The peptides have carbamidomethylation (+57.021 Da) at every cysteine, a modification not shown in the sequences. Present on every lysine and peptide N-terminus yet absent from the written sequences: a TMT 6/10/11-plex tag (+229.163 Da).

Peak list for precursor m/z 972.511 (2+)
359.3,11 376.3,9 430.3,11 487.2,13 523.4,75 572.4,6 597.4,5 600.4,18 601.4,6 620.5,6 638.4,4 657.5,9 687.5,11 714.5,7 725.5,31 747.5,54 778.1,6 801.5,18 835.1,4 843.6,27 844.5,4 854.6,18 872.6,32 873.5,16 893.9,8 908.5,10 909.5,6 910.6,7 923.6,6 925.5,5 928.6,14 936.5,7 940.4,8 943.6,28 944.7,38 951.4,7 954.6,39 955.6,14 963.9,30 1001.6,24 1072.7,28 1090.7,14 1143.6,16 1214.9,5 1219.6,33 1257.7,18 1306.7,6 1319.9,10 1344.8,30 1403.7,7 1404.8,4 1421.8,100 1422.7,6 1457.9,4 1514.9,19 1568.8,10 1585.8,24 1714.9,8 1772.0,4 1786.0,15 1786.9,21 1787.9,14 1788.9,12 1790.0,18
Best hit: EAGLSNAAFESDFK
ID confidence: almost certain
Elemental formula: C81[13C]8H136N18[15N]2O28
Matched intensity: 63%
Bond coverage: 13 of 13
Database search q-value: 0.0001
Source protein: Kinesin-like protein KIF18A (KIF18A, Q8NI77)
Location: 589-602
Taxon: Homo sapiens
Observed mass: 1943.007 Da
Peak labels:
376.3  y1
523.4  y2
638.4  y3
725.5  y4
854.6  y5
1001.6  y6
1072.7  y7
1143.6  y8
1257.7  y9
1344.8  y10
1457.9  y11
1514.9  y12
1585.8  y13
359.3  b1
430.3  b2
487.2  b3
600.4  b4
687.5  b5
801.5  b6
872.6  b7
943.6  b8
1090.7  b9
1219.6  b10
1306.7  b11
1421.8  b12
1568.8  b13
925.5  b8-H2O
1403.7  b12-H2O
963.9  precursor-H2O^2
601.4  b4+i
873.5  b7+i
1422.7  b12+i

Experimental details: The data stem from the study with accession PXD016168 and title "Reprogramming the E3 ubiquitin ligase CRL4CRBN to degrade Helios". The sample analysed here came from Homo sapiens. Recorded for this sample: run type: fraction series; strain: Jurkat; material: cells; health: T-cell acute lymphoblastic leukemia cell line; time: 4 hours; tmt channels: vehicle (DMSO) x3, ALV1 1 µM, ALV2 1 µM; fraction: 19. Peptides were produced with trypsin as the protease. Peptides were fragmented with CID and the spectra were recorded on Orbitrap Fusion Lumos. Fragment masses are of low resolution, good to about 0.5 m/z.